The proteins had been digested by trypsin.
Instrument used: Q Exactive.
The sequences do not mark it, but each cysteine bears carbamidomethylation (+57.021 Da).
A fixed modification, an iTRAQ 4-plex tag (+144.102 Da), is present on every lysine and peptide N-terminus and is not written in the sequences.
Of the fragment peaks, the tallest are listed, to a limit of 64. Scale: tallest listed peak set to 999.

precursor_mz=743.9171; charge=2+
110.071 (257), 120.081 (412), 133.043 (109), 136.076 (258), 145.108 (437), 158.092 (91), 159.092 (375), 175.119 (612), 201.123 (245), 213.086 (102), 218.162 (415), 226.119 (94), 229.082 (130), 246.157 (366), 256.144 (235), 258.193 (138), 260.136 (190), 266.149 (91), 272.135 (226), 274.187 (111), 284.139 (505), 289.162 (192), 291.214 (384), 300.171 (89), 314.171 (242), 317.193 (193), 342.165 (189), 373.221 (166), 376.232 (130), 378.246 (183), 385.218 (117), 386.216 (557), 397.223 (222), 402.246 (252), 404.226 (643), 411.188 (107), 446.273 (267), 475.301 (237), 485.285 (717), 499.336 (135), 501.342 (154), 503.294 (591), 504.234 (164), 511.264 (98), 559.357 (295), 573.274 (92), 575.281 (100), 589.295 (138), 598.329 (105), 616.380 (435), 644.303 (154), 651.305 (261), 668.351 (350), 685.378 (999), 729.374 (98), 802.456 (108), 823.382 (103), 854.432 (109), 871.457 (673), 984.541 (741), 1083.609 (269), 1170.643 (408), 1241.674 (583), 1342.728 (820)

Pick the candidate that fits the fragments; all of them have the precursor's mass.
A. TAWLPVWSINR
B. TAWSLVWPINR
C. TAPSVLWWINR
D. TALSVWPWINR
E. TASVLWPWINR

Answer: E
Matches among the b and y ions: 7 for A, 9 for B, 7 for C, 11 for D and 15 for E.

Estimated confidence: firm, 99%
Peak annotations:
145.108,whole tag
158.092,y(1)-NH3
159.092,immonium W
175.119,y(1)
218.162,a(1)
246.157,b(1)
256.144,int. WP-CO
272.135,y(2)-NH3
284.139,int. WP
289.162,y(2)
300.171,int. LW
317.193,b(2)
376.232,a(3)
385.218,y(3)-NH3
386.216,b(3)-H2O
397.223,int. LWP
402.246,y(3)
404.226,b(3)
475.301,a(4)
485.285,b(4)-H2O
503.294,b(4)
511.264,int. PWIN
616.380,b(5)
668.351,y(5)-NH3
685.378,y(5)
802.456,b(6)
854.432,y(6)-NH3
871.457,y(6)
984.541,y(7)
1083.609,y(8)
1170.643,y(9)
1241.674,y(10)